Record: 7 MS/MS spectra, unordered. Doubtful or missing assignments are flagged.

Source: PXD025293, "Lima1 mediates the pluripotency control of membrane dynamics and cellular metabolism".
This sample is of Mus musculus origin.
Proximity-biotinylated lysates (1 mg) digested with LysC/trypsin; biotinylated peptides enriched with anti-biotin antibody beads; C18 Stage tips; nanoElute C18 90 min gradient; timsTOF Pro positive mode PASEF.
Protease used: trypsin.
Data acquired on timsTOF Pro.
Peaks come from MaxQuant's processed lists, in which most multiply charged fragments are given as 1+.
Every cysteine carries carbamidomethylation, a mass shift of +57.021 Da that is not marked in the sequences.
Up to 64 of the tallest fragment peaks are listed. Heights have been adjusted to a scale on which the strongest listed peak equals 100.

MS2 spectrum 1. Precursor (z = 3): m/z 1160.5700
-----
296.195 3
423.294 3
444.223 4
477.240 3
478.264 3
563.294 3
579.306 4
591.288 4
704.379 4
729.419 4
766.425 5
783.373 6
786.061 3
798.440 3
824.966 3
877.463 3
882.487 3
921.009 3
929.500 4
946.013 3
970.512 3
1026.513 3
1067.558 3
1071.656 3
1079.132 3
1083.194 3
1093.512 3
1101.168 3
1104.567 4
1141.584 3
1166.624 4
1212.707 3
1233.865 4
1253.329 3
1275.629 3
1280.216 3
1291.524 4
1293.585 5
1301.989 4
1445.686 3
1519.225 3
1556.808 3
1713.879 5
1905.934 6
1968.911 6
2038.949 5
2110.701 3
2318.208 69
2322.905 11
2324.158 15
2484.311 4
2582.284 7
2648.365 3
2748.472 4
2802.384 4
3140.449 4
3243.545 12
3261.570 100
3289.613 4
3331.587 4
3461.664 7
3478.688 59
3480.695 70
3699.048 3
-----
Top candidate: FAPQFSGYQQQDSQELLAFILDGLHEDLNR
Chance of being right: 0.90
Fragment annotation: 783.373 y6 | 477.240 y8^2+ +GL | 2582.284 y22 | 2802.384 y24 +GY | 3261.570 y28 | 444.223 b4 | 591.288 b5 +F | 2038.949 b18 | 3243.545 y28-H2O | 563.294 a5

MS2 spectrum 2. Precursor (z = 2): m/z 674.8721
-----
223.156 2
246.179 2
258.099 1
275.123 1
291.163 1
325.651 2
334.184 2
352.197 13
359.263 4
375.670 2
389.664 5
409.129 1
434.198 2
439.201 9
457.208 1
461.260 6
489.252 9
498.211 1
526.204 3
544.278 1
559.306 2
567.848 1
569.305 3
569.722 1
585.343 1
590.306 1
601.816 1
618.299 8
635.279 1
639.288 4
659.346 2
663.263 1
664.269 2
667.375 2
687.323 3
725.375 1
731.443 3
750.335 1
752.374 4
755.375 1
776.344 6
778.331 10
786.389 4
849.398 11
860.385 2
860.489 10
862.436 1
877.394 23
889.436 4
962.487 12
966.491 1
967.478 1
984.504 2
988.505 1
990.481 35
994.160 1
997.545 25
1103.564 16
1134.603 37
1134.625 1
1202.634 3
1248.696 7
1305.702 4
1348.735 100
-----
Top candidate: TLHHECVILVK
Chance of being right: 0.99
Fragment annotation: 246.179 y2 +VK | 359.263 y3 +L | 731.443 y6 +CVI | 860.489 y7 +E | 997.545 y8 +H | 1134.603 y9 +H | 352.197 b3 +TLH | 489.252 b4 +H | 618.299 b5 +E | 778.331 b6 +C | 389.664 b6^2+ | 877.394 b7 +V | 439.201 b7^2+ | 990.481 b8 +I | 1103.564 b9 +L | 1202.634 b10 +V | 601.816 b10^2+ | 334.184 b3-H2O | 461.260 a4 | 590.306 a5 | 750.335 a6 | 849.398 a7 | 962.487 a8 | 1348.735 p | 275.123 internal-HH | 526.204 internal-HECV

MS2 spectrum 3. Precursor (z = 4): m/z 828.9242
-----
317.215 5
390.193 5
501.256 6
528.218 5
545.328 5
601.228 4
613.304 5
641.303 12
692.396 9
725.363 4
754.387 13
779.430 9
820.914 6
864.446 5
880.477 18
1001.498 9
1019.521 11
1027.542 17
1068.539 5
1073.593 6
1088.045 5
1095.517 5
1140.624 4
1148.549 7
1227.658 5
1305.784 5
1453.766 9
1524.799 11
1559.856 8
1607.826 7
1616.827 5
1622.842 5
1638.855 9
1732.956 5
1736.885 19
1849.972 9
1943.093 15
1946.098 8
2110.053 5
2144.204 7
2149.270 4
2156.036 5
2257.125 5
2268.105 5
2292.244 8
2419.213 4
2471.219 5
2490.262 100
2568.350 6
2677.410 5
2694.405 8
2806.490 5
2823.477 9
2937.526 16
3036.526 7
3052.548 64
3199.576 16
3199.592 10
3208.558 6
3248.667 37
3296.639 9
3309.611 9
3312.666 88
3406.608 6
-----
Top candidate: LM(ox)DNQQFQFGHALKPQVSSIFTSFLDGLK
Chance of being right: 0.99
Fragment annotation: 317.215 y3 +GLK | 545.328 y5 +LD | 692.396 y6 +F | 779.430 y7 +S | 880.477 y8 +T | 1027.542 y9 +F | 1140.624 y10 +I | 1227.658 y11 +S | 1638.855 y15 | 2292.244 y21 | 2823.477 y25 | 2937.526 y26 +N | 3052.548 y27 +D | 3199.592 y28 +M(ox) | 1524.799 y14-NH3 | 2677.410 y24-H2O | 601.228 b5-NH3 | 2156.036 b19-NH3 | 2268.105 b20-H2O | 3312.666 p

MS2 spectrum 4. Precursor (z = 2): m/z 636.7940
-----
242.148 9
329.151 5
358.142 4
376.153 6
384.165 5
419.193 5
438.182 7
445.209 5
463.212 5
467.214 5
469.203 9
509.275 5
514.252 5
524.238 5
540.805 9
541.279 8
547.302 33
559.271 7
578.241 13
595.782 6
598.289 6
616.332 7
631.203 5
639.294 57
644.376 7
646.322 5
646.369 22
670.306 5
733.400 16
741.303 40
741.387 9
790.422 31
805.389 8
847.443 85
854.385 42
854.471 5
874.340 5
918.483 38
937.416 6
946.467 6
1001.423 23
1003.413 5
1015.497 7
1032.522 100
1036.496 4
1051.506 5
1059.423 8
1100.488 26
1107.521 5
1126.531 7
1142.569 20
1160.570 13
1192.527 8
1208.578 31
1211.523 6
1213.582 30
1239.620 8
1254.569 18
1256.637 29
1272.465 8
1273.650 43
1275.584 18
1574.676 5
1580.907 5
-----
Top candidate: ATVM(ox)LYDDSNK
Chance of being right: 0.99
Fragment annotation: 463.212 y4 | 578.241 y5 +D | 741.303 y6 +Y | 854.385 y7 +L | 1001.423 y8 +M(ox) | 1100.488 y9 +V | 419.193 b4 | 937.416 y8-CH4SO | 1036.496 y9-CH4SO

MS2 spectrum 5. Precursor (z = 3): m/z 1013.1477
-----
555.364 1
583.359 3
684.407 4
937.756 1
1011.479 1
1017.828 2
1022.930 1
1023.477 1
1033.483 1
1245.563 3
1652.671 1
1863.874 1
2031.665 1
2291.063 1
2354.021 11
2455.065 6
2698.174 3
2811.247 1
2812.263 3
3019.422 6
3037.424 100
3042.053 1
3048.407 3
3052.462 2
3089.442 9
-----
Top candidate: LLLGWTPGRPFFSCCPDTGQTQDQGAK
Chance of being right: 0.90
Fragment annotation: 1033.483 y10 | 1245.563 y12 +PD | 1652.671 y15 +SCC | 2354.021 y21 | 2455.065 y22 +T | 2698.174 y24 +GW | 2811.247 y25 +L | 937.756 y25^3+ | 583.359 b5 | 684.407 b6 +T | 2291.063 b20 | 555.364 a5 | 3037.424 p | 2812.263 y25 isotope

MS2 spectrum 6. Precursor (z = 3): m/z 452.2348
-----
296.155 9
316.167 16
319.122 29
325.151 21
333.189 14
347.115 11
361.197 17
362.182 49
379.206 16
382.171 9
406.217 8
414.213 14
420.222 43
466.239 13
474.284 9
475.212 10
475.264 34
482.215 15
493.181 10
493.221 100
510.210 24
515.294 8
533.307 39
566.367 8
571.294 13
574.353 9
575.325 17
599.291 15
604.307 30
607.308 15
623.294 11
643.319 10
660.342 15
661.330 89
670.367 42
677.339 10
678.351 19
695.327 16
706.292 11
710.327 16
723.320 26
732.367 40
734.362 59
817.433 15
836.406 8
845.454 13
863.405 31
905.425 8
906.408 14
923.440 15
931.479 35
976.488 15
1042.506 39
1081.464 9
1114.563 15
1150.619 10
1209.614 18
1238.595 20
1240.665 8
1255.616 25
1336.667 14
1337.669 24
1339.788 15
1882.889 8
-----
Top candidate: QLHLEGALCWK
Chance of being right: 0.99
Fragment annotation: 333.189 y2 +WK | 493.221 y3 +C | 677.339 y5 +AL | 734.362 y6 +G | 863.405 y7 +E | 976.488 y8 +L | 379.206 b3 +QLH | 678.351 b6 +LEG | 316.167 y2-NH3 | 475.212 y3-H2O | 1209.614 y10-NH3 | 361.197 b3-H2O | 362.182 b3-NH3 | 474.284 b4-H2O | 475.264 b4-NH3 | 604.307 b5-NH3 | 660.342 b6-H2O | 661.330 b6-NH3 | 732.367 b7-NH3 | 845.454 b8-NH3 | 319.122 internal-CW-CO | 347.115 internal-CW

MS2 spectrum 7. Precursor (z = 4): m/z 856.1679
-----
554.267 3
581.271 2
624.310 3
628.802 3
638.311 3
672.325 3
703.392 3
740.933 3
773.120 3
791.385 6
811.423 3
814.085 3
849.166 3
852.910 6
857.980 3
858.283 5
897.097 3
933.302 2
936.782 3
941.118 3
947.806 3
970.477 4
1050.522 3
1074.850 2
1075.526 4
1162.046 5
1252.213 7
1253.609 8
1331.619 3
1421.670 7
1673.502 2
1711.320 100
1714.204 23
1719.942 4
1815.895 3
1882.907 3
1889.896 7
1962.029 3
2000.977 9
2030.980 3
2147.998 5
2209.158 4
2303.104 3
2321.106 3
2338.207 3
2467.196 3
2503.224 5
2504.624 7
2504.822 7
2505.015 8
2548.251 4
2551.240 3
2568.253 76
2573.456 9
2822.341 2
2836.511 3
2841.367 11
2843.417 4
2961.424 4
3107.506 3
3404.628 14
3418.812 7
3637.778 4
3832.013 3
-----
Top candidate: SLDQHPSLATSHFLANYLTSHFYGELTTDR
Chance of being right: 0.60
Fragment annotation: 791.385 y7 | 2000.977 y17 | 2147.998 y18 +F | 2841.367 y25 | 947.806 y25^3+ | 581.271 b5 | 1050.522 b10 | 1421.670 b13 +SHF | 1882.907 b17 | 2321.106 b21 | 2961.424 y26-NH3 | 628.802 b12-H2O^2+ | 2303.104 b21-H2O | 1711.320 p^2+